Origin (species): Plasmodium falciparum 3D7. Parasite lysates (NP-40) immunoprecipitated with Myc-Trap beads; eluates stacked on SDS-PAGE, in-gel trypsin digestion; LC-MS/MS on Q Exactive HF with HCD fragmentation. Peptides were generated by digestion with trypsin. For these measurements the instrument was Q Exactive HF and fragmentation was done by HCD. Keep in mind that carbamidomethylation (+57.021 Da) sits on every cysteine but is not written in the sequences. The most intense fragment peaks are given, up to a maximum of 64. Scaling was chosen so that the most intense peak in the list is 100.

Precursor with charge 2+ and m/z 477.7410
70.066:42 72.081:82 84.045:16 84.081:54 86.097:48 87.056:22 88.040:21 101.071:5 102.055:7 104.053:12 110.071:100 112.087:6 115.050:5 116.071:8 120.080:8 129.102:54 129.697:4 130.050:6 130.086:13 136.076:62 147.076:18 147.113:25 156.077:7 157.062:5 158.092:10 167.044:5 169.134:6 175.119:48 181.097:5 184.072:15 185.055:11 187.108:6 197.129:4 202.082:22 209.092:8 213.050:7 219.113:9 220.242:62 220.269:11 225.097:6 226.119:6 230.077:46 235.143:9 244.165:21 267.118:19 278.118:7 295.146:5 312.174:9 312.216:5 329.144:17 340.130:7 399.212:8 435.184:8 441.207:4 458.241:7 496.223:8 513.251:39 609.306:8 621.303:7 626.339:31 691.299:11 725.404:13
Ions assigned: 72.081 = immonium V, 86.097 = immonium L/I, 87.056 = a1, 88.040 = immonium D, 110.071 = immonium H, 112.087 = immonium R-NH3, 158.092 = y1-NH3, 175.119 = y1, 202.082 = a2, 213.050 = b2-NH3, 225.097 = int. SH, 230.077 = b2, 312.174 = y2, 329.144 = b3, 399.212 = y3, 496.223 = y4-NH3, 513.251 = y4, 609.306 = y5-NH3, 626.339 = y5, 725.404 = y6
Candidate sequences:
- NDVINSHR - 99%
Modified residues: none; Chemical formula: C38H63N15O14; Share of listed intensity explained: 47%; Bonds covered: 6 of 7; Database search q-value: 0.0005; Protein match: Uncharacterized protein (PF3D7_1349500, A0A5K1K9F8); Location: 592-599; Organism: Plasmodium falciparum; Observed mass: 953.467 Da